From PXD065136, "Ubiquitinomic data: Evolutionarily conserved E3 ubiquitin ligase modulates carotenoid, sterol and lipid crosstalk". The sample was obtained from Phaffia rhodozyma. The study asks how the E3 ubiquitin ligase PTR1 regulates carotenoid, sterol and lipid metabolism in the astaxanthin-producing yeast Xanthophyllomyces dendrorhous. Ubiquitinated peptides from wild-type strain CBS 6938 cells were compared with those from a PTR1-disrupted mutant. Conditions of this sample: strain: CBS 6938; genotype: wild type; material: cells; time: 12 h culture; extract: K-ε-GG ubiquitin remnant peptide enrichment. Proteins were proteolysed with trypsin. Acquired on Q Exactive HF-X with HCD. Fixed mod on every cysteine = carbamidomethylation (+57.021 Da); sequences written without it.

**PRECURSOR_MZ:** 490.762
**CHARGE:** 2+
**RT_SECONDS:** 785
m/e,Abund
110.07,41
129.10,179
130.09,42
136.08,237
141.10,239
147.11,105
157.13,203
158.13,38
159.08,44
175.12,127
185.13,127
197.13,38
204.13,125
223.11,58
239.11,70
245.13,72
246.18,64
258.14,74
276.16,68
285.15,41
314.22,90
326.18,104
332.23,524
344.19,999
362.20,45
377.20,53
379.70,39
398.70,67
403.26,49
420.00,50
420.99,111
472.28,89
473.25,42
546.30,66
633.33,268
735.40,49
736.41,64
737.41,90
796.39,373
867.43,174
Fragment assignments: 175.12 is y1, 546.30 is y3, 633.33 is y4, 796.39 is y5, 398.70 is y5++, 867.43 is y6, 185.13 is b2, 157.13 is a2, 136.08 is immonium Y
Ranking:
  LAYSK[GG]ER: very strong, 99%
Calculated mass: 979.5087 Da
Matched intensity: 31%
Cleavages seen: 5 of 6
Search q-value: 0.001
Species: Phaffia rhodozyma
Neutral mass: 979.509 Da